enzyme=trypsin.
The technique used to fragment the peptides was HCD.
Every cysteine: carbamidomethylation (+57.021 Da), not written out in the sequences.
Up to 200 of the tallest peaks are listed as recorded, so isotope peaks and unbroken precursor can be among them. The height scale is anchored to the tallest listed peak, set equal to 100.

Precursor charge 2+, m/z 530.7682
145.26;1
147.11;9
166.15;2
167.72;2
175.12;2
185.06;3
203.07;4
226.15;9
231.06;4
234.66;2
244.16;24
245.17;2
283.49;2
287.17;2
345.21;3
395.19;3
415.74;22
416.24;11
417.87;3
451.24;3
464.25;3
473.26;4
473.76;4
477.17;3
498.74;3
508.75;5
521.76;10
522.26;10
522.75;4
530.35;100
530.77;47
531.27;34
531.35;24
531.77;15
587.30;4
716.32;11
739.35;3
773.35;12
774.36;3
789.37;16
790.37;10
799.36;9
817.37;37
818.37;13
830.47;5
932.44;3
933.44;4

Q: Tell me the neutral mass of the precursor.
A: A neutral mass of 1059.522 Da follows from (m/z − 1.00728) × 2.

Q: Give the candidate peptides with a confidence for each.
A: DDSLRETPK (99%)

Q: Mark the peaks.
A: 147.11 = y1, 203.07 = a2, 226.15 = y2-H2O, 231.06 = b2, 244.16 = y2, 245.17 = y2 iso1, 345.21 = y3, 415.74 = y7^2+, 416.24 = y7^2+ iso1, 464.25 = y8-H2O^2+, 473.26 = y8^2+, 473.76 = y8^2+ iso1, 521.76 = precursor-H2O^2+, 522.26 = precursor-H2O^2+ iso1, 530.77 = precursor^2+, 531.27 = precursor^2+ iso1, 531.77 = precursor^2+ iso2, 716.32 = b6, 789.37 = a7, 790.37 = a7 iso1, 799.36 = b7-H2O, 817.37 = b7, 818.37 = b7 iso1, 830.47 = y7

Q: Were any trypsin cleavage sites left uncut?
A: The count is 1, after R5.